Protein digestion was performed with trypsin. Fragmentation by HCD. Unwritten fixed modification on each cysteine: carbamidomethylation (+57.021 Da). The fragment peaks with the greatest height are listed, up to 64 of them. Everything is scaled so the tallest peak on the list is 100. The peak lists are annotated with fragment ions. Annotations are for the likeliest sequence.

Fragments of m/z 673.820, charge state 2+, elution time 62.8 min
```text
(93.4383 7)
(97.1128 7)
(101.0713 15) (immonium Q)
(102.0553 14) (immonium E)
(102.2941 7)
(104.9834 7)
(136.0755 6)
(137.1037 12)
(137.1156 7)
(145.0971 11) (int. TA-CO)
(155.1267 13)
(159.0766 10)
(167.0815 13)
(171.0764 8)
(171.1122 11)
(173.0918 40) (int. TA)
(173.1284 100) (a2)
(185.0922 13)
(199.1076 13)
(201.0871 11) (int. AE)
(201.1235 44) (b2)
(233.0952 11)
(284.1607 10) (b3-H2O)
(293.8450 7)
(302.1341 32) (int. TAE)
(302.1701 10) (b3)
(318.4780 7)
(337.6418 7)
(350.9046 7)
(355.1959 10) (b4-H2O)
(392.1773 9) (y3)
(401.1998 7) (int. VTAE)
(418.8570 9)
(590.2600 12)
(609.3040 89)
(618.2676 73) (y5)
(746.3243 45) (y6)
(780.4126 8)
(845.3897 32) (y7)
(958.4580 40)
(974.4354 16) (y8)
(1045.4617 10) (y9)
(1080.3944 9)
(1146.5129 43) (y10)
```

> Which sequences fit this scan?
TVTAEVQPQ[+0.9840]CGR, 0.99

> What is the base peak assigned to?
The ion a2 accounts for m/z 173.1284: the first 2 residues (TV), charge 1+, minus CO.

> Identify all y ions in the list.
y3, y5, y6, y7, y8, y9 and y10.

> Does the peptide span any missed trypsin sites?
Missed sites: 0.

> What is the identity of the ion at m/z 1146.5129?
m/z 1146.5129 is y10: the last 10 residues (TAEVQPQCGR), charge 1+.